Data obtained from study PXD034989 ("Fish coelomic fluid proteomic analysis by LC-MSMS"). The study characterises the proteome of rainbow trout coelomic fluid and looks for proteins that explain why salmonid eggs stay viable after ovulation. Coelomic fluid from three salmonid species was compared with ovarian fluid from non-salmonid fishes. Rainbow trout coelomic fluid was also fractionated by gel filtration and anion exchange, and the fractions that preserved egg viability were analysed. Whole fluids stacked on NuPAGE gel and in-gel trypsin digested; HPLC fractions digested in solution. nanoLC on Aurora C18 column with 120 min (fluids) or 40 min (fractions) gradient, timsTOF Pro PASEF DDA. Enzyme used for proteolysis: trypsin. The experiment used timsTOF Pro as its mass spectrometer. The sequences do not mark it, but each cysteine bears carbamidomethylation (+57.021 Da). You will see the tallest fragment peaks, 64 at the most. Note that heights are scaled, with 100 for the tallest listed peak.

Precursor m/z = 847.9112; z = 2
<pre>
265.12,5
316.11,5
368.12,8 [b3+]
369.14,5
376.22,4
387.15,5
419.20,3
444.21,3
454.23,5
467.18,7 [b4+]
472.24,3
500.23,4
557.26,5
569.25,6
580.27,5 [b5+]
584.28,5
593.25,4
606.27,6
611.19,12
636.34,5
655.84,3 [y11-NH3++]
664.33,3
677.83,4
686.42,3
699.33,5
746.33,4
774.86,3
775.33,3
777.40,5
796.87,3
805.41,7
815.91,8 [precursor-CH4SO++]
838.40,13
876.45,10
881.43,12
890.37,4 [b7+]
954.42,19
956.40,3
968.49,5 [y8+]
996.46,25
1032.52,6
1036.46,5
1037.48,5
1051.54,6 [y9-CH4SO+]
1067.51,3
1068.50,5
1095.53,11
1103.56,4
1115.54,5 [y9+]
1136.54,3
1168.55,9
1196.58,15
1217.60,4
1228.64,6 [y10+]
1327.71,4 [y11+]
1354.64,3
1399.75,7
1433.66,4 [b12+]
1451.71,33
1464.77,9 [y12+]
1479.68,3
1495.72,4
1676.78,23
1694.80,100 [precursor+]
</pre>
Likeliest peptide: DDHVLM(ox)YLTELSSR [probable, 90%]
Modified residues: oxidation on M6
Molecular formula: C72H115N19O26S
Calculated mass: 1693.7981 Da
Precursor error: +5.7 ppm
Explained intensity: 33%
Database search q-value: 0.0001
Looks chimeric with: EADAITVDGGEVYTAGK/2 at m/z 848.41, with 316.11 -> b3+, 376.22 -> y4+, 387.15 -> b4+, 500.23 -> b5+, 881.43 -> y9+, 996.46 -> y10+, 1095.53 -> y11+, 1196.58 -> y12+, 1495.72 -> y15+